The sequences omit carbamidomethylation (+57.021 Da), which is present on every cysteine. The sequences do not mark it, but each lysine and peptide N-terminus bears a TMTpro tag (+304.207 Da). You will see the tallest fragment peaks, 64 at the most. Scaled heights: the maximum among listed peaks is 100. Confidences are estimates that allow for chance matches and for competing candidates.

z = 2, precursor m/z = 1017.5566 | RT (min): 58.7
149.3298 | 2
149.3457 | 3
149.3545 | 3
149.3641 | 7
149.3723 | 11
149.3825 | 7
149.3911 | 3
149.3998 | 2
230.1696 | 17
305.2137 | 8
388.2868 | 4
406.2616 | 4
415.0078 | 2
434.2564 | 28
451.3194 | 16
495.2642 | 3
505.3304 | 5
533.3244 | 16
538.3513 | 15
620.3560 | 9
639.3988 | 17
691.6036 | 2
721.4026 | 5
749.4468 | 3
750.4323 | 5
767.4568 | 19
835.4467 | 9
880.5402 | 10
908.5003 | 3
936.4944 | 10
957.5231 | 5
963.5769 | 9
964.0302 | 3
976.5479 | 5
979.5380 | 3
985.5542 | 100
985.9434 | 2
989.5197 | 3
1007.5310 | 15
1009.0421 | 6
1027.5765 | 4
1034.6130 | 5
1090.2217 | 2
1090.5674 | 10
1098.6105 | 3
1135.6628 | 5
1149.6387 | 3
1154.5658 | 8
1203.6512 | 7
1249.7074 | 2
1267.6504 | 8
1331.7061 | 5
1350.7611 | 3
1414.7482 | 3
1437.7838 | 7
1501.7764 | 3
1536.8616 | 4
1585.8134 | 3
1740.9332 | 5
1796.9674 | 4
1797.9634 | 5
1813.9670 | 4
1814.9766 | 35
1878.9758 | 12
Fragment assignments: y1 +K = 451.3194, y2 +S = 538.3513, y3 +T = 639.3988, y4 +Q = 767.4568, y5 +I = 880.5402, y6 +M[Oxidation] = 1027.5765, y7 +A = 1098.6105, y10 +TNT = 1414.7482, y11 +S = 1501.7764, b1 +E = 434.2564, b2 +V = 533.3244, b3 +S = 620.3560, b4 +T = 721.4026, b5 +N = 835.4467, b6 +T = 936.4944, b7 +A = 1007.5310, b8 +M[Oxidation] = 1154.5658, b9 +I = 1267.6504, y4-H2O = 749.4468, y4-NH3 = 750.4323, y6-CH4SO = 963.5769, y7-CH4SO = 1034.6130, y8-CH4SO = 1135.6628, y9-CH4SO = 1249.7074, y10-CH4SO = 1350.7611, y11-CH4SO = 1437.7838, y12-CH4SO = 1536.8616, b7-H2O = 989.5197, b8-CH4SO = 1090.5674, b9-CH4SO = 1203.6512, b10-CH4SO = 1331.7061, a1 = 406.2616, a2 = 505.3304, a6 = 908.5003, a7 = 979.5380, prec-CH4SO²⁺ = 985.5542, prec-NH3²⁺ = 1009.0421, cleaved tag = 305.2137
Proposed peptide: EVSTNTAM[Oxidation]IQTSK (very strong)
Precursor mass error: +1.3 ppm
Protein: Keratin, type I cytoskeletal 13 (KRT13, P13646)
Precursor neutral mass: 2033.099 Da

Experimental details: Sample origin: Homo sapiens. Recorded for this sample: strain: GSC456; material: glioblastoma stem cells; health: glioblastoma; fraction: 04. Proteins were cut into peptides with trypsin. Fragmentation: HCD; instrument: Orbitrap Fusion Lumos.